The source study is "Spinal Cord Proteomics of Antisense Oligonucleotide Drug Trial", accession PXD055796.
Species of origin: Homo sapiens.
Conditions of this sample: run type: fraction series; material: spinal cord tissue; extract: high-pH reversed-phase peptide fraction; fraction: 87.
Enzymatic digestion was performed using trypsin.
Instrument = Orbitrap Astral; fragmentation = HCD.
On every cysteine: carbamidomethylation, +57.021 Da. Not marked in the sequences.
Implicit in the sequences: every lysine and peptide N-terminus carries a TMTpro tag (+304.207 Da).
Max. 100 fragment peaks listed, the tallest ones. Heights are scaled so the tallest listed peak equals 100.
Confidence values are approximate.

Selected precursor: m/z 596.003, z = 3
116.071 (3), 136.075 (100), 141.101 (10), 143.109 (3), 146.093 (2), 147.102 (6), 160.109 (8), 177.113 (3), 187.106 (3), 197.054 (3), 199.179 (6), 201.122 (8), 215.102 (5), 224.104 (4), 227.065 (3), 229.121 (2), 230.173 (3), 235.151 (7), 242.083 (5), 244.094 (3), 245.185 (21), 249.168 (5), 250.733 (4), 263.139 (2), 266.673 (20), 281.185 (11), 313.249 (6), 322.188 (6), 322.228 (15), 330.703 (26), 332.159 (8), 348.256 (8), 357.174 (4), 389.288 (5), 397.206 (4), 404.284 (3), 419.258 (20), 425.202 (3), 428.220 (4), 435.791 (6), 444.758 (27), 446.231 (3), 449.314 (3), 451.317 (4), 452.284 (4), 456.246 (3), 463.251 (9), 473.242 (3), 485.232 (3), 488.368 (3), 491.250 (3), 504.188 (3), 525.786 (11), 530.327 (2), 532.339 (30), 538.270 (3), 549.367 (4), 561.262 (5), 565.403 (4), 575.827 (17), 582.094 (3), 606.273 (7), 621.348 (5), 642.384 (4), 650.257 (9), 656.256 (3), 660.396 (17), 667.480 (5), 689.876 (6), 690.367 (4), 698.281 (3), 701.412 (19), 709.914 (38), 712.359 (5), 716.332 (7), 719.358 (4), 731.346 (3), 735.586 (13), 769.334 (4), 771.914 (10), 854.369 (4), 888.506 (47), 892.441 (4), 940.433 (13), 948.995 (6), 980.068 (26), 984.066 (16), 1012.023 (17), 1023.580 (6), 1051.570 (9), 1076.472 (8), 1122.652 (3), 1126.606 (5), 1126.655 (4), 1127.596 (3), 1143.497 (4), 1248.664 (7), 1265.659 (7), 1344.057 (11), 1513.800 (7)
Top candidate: NLQLDYVDLYLI
Confidence: confident, 99%
Also possible: none
Mods: only the fixed ones
Formula: C78[13C]7H133N15[15N]2O24
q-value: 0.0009
Measured neutral mass: 1784.987 Da
Identified fragments:
y_2	245.185
y_9	1126.606
b_1	419.258
b_2	532.339
b_3	660.396
b_5	888.506
b_6	1051.570
b_8	1265.659
b_3-H2O	642.384
a_6	1023.580
int(QLD)	357.174
int(LDYV)	491.250
Imm-Y	136.075